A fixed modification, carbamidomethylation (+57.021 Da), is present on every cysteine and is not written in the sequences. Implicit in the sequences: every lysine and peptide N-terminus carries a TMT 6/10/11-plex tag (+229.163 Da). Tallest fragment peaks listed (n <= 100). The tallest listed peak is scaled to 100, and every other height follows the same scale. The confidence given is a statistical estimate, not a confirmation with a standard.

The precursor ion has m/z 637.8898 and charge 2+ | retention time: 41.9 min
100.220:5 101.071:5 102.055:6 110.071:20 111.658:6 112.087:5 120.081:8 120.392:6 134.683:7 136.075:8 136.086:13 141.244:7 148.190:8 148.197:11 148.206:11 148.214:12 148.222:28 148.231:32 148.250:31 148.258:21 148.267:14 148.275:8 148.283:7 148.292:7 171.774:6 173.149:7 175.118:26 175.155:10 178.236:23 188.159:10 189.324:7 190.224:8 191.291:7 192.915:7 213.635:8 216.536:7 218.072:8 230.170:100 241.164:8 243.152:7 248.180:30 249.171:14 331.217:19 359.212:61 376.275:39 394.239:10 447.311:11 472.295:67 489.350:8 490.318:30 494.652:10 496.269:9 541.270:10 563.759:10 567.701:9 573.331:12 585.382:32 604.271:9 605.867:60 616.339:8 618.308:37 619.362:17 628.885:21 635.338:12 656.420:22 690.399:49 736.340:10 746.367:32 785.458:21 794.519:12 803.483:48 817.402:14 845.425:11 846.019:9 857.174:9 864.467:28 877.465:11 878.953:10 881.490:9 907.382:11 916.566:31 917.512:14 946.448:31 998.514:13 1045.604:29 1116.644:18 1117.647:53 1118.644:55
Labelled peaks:
376.275  y1 +K
490.318  y2 +N
619.362  y3 +E
690.399  y4 +A
803.483  y5 +I
916.566  y6 +I
359.212  b1 +E
472.295  b2 +I
585.382  b3 +I
656.420  b4 +A
785.458  b5 +E
881.490  b6-H2O
331.217  a1
628.885  prec-H2O 2+
102.055  imm. E
230.170  intact tag
Top candidate: EIIAENK, 0.99
Modified residues: only the fixed ones
Formula: C51[13C]8H101N11[15N]2O17
Calculated monoisotopic mass: 1273.7647 Da
From protein: Dihydropyrimidine dehydrogenase [NADP(+)] (DPYD, A0ABI7YEE6)
Protein positions: 888-894
Measured neutral mass: 1273.765 Da

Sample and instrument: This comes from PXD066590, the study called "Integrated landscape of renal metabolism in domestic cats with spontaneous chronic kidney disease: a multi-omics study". Species: Felis catus. Conditions of this sample: material: kidney cortex. Peptides were produced with trypsin as the protease. Tandem mass spectra were obtained on Orbitrap Fusion Lumos.